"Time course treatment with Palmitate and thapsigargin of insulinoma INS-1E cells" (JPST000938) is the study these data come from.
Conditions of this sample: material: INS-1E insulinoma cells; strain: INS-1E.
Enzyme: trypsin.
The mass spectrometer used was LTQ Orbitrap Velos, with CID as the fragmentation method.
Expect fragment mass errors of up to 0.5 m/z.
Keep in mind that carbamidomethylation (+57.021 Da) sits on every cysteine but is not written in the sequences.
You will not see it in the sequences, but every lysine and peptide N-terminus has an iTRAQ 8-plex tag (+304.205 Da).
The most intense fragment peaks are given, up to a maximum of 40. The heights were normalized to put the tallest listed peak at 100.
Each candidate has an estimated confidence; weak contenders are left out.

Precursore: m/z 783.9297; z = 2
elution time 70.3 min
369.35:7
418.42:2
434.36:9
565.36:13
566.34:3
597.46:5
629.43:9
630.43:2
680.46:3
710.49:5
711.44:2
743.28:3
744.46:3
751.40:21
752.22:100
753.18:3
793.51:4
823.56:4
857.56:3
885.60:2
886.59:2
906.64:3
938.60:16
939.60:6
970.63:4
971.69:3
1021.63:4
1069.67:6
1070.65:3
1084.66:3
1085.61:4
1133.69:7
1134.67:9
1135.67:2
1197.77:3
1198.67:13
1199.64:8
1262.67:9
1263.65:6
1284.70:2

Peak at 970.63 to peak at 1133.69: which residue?
Observed 163.06, residue mass 163.06, matched to tyrosine (Y).

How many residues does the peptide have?
A total of 10 residues.

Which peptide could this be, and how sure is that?
EYLLDM[Oxidation]IPPR 99%

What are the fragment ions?
369.35 is y3, 434.36 is b1, 597.46 is b2, 629.43 is y5, 630.43 is y5 13C, 710.49 is b3, 711.44 is b3 13C, 823.56 is b4, 857.56 is y7, 938.60 is b5, 939.60 is b5 13C, 970.63 is y8, 971.69 is y8 13C, 1085.61 is b6, 1133.69 is y9, 1198.67 is b7, 1199.64 is b7 13C

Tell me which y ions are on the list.
y3, y5, y7, y8 and y9.

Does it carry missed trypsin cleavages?
Zero missed sites.

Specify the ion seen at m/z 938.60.
The peak at m/z 938.60 belongs to b5, i.e. the first 5 residues (EYLLD), charge 1+.

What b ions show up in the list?
b1, b2, b3, b4, b5, b6 and b7.